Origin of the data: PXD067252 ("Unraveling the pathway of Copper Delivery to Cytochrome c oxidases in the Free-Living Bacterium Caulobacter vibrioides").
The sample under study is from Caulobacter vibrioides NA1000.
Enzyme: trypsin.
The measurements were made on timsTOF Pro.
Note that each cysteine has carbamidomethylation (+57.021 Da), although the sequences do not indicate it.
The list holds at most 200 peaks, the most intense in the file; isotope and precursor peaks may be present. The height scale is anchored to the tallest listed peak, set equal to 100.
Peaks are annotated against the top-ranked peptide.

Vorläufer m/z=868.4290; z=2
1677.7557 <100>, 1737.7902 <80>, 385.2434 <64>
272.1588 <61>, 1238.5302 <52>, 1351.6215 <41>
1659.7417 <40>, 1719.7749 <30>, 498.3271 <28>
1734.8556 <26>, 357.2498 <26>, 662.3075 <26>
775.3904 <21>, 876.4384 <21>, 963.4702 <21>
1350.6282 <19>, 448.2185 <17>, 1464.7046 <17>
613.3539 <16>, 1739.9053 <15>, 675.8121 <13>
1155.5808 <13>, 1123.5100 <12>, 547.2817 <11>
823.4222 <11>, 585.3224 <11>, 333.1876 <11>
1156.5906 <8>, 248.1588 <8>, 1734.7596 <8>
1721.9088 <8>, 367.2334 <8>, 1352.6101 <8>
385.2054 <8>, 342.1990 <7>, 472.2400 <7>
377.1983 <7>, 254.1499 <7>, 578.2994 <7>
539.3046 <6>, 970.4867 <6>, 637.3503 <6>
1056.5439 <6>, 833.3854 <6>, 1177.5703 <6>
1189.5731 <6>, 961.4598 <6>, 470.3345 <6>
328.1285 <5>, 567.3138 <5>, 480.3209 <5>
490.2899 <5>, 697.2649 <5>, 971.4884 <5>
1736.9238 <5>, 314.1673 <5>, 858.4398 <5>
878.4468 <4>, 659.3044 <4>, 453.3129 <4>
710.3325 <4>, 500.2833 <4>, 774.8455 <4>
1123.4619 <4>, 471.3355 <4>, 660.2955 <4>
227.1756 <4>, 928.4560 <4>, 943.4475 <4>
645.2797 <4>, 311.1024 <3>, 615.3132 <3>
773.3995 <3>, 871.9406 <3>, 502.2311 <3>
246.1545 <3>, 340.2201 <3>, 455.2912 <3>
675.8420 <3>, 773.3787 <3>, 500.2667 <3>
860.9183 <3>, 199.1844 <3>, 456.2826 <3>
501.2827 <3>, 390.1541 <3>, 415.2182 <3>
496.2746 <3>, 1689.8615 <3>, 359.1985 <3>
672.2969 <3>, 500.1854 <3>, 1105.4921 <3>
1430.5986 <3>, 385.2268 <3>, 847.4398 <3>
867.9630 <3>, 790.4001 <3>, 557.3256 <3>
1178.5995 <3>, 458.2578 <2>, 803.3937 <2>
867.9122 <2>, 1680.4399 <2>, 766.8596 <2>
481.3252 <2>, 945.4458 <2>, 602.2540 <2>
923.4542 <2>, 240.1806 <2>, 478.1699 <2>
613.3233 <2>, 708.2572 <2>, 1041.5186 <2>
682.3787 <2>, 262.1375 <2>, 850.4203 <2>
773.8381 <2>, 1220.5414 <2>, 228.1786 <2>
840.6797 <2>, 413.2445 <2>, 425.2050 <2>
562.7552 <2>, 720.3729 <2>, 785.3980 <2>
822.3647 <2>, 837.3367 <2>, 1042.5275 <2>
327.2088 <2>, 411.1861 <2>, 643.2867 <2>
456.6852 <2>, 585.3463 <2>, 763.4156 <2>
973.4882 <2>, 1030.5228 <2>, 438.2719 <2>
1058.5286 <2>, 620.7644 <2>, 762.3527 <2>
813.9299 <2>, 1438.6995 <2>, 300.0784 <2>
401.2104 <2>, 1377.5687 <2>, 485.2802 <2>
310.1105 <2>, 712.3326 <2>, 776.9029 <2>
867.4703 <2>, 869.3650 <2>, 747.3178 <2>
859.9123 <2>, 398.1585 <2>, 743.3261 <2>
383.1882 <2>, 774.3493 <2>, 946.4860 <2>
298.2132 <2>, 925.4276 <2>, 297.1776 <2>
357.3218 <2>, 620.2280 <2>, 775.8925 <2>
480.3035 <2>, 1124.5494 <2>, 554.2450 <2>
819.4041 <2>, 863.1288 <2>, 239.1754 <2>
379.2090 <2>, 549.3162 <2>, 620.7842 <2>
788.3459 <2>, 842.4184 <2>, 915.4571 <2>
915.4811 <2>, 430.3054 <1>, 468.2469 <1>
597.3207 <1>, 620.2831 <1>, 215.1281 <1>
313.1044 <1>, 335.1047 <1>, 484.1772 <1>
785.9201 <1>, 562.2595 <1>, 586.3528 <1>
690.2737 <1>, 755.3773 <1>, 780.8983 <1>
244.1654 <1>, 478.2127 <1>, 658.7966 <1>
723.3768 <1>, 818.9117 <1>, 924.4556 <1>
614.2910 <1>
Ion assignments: 246.1545 y2 +AR, 333.1876 y3 +S, 448.2185 y4 +D, 547.2817 y5 +V, 662.3075 y6 +D, 775.3904 y7 +I, 876.4384 y8 +T, 963.4702 y9 +S, 1123.5100 y10 +C, 562.2595 y10++, 1238.5302 y11 +D, 1351.6215 y12 +I, 1464.7046 y13 +L, 272.1588 b3 +SAL, 385.2434 b4 +L, 498.3271 b5 +I, 613.3539 b6 +D, 773.3787 b7 +C, 961.4598 b9 +ST, 1189.5731 b11 +ID, 645.2797 y6-NH3, 858.4398 y8-H2O, 1105.4921 y10-H2O, 254.1499 b3-H2O, 367.2334 b4-H2O, 480.3209 b5-H2O, 755.3773 b7-H2O, 943.4475 b9-H2O, 1056.5439 b10-H2O, 244.1654 a3, 357.2498 a4, 470.3345 a5, 859.9123 parent-NH3++, 227.1756 LL internal, 298.2132 ALL internal, 342.1990 LID internal, 502.2311 LIDC internal, 481.3252 b5-H2O isotope
Suggested sequence: SALLIDCSTIDVDSAR, almost certain
Molecular formula: C71H122N20O28S; Error: -1.4 ppm; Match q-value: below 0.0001; Protein: 3-hydroxyisobutyrate dehydrogenase (CCNA_01416, A0A0H3C9B4); Location: 86-101; Taxon: Caulobacter vibrioides; Observed mass: 1734.843 Da; Stretches of unproven order: S1-L3, A15-R16